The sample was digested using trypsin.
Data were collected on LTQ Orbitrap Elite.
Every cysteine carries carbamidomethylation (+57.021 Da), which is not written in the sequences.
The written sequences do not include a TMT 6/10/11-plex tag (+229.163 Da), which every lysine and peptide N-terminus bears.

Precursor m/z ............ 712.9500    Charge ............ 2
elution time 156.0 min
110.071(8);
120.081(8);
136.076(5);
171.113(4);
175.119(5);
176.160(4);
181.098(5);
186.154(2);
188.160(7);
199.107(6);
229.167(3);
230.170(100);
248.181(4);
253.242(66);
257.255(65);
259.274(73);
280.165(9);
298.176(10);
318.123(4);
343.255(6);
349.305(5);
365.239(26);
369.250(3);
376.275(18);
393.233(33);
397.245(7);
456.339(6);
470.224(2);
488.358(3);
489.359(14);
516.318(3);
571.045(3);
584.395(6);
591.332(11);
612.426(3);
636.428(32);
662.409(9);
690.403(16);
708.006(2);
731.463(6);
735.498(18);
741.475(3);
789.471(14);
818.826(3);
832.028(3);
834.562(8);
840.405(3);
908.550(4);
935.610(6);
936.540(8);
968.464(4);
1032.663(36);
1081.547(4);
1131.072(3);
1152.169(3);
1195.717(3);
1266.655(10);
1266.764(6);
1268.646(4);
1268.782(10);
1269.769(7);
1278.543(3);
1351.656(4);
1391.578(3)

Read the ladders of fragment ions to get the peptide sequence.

Precursor m/z 712.9500 at 2+ works out to 1423.885 Da neutral mass.

The y ions, taken from the C-terminus, build up from water plus a proton (19.018):
y1 376.275: +357.257 = K(+229.16)
y2 489.359: +113.084 = L/I
y3 636.428: +147.069 = F
y4 735.498: +99.070 = V
y5 834.562: +99.064 = V
y6 935.610: +101.048 = T
y7 1032.663: +97.053 = P
Subtracting the last y ion from MH+: 392.23 = Y with the terminal +229.16

In the b series, reading runs from the N-terminus and begins at a proton (1.007):
b1 393.233: +392.226 = Y with the terminal +229.16
b3 591.332: +198.099 = maybe P + T; order not shown
b4 690.403: +99.071 = V
b5 789.471: +99.068 = V
b6 936.540: +147.069 = F
What is left from the last b ion to MH+ less water: 470.34 = maybe K(+229.16) + L/I; order not shown

Answer: the peptide is YPTVVFLK, with calculated mass 1423.884 Da. The masses do not tell L from I, so that choice is not read from the ladders.

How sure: secure
Ion assignments: cleaved tag (230.170) | y7 (1032.663) | b1 (393.233) | y3 (636.428) | a1 (365.239) | y1 (376.275) | y4 (735.498) | b4 (690.403) | b5 (789.471) | y2 (489.359) | b3 (591.332) | internal PTV (298.176) | internal PTV-H2O (280.165) | a4 (662.409) | y5 (834.562) | b6 (936.540) | immonium F (120.081) | internal PTVV (397.245) | y6 (935.610) | immonium Y (136.076)